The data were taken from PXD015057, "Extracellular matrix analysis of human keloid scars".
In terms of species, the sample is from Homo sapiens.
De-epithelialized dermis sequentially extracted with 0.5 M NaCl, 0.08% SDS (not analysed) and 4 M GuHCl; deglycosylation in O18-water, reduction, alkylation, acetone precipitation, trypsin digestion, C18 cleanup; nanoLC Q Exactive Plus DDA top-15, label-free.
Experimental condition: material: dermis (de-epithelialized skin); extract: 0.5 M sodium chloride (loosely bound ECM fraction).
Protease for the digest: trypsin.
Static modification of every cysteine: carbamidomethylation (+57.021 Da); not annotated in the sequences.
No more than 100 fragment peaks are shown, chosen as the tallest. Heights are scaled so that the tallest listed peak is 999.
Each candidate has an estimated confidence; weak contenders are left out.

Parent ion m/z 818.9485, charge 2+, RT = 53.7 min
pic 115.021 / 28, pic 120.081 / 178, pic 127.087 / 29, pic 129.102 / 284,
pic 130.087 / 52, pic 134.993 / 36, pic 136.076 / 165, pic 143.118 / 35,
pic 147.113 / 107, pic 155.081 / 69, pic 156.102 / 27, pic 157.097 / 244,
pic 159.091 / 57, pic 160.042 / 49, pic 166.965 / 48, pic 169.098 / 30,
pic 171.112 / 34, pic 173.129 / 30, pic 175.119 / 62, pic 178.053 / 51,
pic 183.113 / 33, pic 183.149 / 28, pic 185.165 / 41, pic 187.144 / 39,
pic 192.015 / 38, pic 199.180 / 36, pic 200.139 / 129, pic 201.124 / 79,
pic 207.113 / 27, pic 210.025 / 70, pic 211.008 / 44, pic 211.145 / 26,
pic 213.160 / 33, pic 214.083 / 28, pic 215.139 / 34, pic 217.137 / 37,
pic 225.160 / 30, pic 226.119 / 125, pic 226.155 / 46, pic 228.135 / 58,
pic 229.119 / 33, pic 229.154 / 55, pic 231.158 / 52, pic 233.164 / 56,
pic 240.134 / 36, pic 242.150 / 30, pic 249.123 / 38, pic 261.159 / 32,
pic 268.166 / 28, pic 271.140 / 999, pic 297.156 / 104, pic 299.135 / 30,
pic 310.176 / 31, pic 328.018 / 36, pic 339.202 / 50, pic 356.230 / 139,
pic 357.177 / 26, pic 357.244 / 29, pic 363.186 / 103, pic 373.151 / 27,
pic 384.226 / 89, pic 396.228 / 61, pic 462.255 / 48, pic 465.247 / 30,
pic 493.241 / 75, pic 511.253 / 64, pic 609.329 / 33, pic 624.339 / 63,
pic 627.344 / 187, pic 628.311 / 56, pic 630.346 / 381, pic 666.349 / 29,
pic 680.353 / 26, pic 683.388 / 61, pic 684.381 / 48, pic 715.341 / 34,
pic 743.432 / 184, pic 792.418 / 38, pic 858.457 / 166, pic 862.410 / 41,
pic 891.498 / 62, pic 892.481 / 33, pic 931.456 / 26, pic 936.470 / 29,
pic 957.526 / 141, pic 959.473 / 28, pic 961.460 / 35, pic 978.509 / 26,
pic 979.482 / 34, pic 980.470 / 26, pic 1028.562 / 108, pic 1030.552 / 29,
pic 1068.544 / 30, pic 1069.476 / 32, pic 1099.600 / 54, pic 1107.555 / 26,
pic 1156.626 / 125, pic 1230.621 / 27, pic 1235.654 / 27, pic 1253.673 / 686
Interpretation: GVNLPGAAVDLPAVSEK
Reliability: near certain
Theoretical neutral mass: 1635.8832 Da; Precursor error: -0.5 ppm; Cleavages seen: 13 of 16; Protein: Pyruvate kinase PKM (PKM, P14618); Location: 208-224; Taxon: Homo sapiens; Observed mass: 1635.882 Da; Order taken from the database: G1-V2, P12-A13, S15-E16
Ion assignments: 127.087: int(PG-CO) | 129.102: a2 | 130.087: y1-NH3 | 143.118: int(AV-CO) | 147.113: y1 | 155.081: int(PG) | 157.097: b2 | 169.098: int(PA) | 171.112: int(AV) | 183.149: int(LP-CO) | 200.139: int(NL-CO) | 201.124: int(DL-CO) | 211.145: int(LP) | 226.119: int(PGA) | 228.135: int(NL) | 229.119: int(DL) | 242.150: int(AAV) | 268.166: int(LPG) | 271.140: b3 | 297.156: int(PGAA) | 339.202: int(LPGA) | 356.230: a4 | 357.177: int(AAVD) | 363.186: y3 | 384.226: b4 | 462.255: y4 | 511.253: int(PGAAVD) | 609.329: b7 | 627.344: y13 2+ | 630.346: y6 | 743.432: y7 | 858.457: y8 | 957.526: y9 | 1028.562: y10 | 1099.600: y11 | 1156.626: y12 | 1235.654: y13-H2O | 1253.673: y13